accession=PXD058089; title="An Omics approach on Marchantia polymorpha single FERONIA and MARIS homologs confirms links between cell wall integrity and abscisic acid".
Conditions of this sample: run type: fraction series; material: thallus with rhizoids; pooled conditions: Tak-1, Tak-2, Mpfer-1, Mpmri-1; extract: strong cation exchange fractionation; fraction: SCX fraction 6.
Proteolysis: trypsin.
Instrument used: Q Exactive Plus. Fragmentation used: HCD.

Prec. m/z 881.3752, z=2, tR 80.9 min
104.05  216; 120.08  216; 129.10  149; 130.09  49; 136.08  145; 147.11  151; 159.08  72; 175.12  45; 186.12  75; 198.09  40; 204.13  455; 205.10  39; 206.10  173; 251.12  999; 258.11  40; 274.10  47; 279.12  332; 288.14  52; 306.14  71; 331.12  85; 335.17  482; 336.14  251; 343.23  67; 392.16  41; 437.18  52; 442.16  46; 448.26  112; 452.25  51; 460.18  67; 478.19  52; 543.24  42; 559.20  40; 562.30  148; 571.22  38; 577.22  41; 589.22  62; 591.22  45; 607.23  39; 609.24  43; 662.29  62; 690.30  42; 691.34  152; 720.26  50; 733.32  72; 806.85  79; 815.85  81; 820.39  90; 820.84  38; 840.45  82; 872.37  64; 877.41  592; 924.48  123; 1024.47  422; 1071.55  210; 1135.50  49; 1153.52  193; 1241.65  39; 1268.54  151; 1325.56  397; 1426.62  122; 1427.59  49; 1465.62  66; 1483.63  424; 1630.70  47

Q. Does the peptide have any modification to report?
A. No.

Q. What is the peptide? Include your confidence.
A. MFGTGDEFGEENIMGK
Conf.: 0.99

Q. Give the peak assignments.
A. 104.05 -> immonium M; 120.08 -> immonium F; 129.10 -> y1-18; 130.09 -> y1-17; 147.11 -> y1; 159.08 -> int(GT); 186.12 -> y2-18; 204.13 -> y2; 205.10 -> int(FG); 251.12 -> a2; 274.10 -> int(TGD); 279.12 -> b2; 288.14 -> int(FGT-18); 306.14 -> int(FGT); 331.12 -> int(GTGD); 335.17 -> y3; 336.14 -> b3; 437.18 -> b4; 448.26 -> y4; 562.30 -> y5; 591.22 -> b6-18; 609.24 -> b6; 691.34 -> y6; 720.26 -> b7-18; 733.32 -> y14-18(2+); 806.85 -> y15-18(2+); 815.85 -> y15(2+); 820.39 -> y7; 872.37 -> prec-18(2+); 877.41 -> y8; 1024.47 -> y9; 1135.50 -> y10-18; 1153.52 -> y10; 1268.54 -> y11; 1325.56 -> y12; 1426.62 -> y13; 1427.59 -> b13; 1465.62 -> y14-18; 1483.63 -> y14; 1630.70 -> y15

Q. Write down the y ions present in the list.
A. y1, y2, y3, y4, y5, y6, y7, y8, y9, y10, y11, y12, y13, y14 and y15.

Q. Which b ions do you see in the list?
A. b2, b3, b4, b6 and b13.

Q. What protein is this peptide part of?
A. ArsA/GET3 Anion-transporting ATPase-like domain-containing protein (AXG93_4542s1390, A0A176W0L7), residues 187 to 202.